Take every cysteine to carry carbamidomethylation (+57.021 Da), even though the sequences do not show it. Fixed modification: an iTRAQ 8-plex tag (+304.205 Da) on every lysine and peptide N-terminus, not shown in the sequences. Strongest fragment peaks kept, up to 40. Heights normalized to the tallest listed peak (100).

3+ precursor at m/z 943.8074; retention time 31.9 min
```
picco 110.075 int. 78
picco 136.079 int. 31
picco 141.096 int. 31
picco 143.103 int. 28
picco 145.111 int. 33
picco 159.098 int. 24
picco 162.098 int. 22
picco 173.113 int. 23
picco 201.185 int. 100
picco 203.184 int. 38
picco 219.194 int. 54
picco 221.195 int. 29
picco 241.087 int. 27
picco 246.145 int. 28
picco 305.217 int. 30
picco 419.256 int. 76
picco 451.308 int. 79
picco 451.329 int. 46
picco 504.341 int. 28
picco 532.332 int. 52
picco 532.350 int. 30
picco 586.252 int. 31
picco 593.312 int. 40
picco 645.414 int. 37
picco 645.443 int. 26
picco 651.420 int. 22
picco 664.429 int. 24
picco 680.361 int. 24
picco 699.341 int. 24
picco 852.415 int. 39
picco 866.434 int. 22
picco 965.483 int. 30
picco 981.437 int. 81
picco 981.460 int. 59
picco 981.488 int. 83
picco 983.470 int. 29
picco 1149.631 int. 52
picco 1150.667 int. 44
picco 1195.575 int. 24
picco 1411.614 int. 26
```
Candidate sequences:
1. MEASEITEQVEEQEDLNVK, probable, 90%
Molecular formula: C105[13C]14H197N29[15N]2O45S | Precursor mass error: -7.3 ppm | Bonds covered: 6 of 18 | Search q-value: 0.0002 | Protein match: NAD(P)-binding domain-containing protein (Ahy_B03g062087, A0A444ZTA5) | Measured neutral mass: 2828.400 Da | Order not shown by the fragments: M1-E5, T7-E8, Q9-E12, Q13-L16, N17-V18
Matched peaks: 451.308 [y1], 664.429 [y3], 852.415 [b5], 965.483 [b6], 1149.631 [y7], 1195.575 [b8]

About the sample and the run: The sample under study is from Arachis hypogaea. Sample conditions: run type: fraction series; material: shell; extract: high-pH reversed-phase peptide fraction; itraq channels: mixed treatment conditions. Protein cleavage by trypsin. For these measurements the instrument was TripleTOF 5600.